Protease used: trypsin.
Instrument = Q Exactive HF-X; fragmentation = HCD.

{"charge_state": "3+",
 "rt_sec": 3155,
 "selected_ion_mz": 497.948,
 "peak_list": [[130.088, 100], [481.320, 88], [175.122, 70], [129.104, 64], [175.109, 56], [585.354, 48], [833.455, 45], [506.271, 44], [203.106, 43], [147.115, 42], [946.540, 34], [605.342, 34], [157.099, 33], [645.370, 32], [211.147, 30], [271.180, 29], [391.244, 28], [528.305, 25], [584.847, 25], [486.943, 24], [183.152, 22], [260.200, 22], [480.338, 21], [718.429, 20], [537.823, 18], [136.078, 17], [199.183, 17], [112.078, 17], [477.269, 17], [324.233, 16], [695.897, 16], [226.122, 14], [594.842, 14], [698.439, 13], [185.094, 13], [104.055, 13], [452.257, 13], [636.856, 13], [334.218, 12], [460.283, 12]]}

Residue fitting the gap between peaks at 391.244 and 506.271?
Between the peaks lies a gap of 115.027, matching aspartate (D), for which the residue mass is 115.027.

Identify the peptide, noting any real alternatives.
TTTNKLDLVDMLK
Est. probability: 99%

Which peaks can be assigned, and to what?
147.115 = y(1), 260.200 = y(2), 391.244 = y(3), 506.271 = y(4), 605.342 = y(5), 718.429 = y(6), 833.455 = y(7), 946.540 = y(8), 537.823 = y(9)²⁺, 594.842 = y(10)²⁺, 645.370 = y(11)²⁺, 695.897 = y(12)²⁺, 203.106 = b(2), 129.104 = y(1)-H2O, 130.088 = y(1)-NH3, 636.856 = y(11)-NH3²⁺, 185.094 = b(2)-H2O, 175.109 = a(2), 104.055 = imm M

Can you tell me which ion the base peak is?
m/z 130.088 is assigned as y(1)-NH3, that is, the last residue (K), charge 1+ after loss of ammonia.

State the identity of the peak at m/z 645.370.
Assignment for m/z 645.370: y(11)²⁺, i.e. the last 11 residues (TNKLDLVDMLK), charge 2+.

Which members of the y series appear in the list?
y1, y2, y3, y4, y5, y6, y7, y8, y9, y10, y11 and y12.

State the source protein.
Regulatory protein YycH domain-containing protein (CKN69_02780, A0A5F0MG99, Carnobacterium divergens), residues 275 to 287.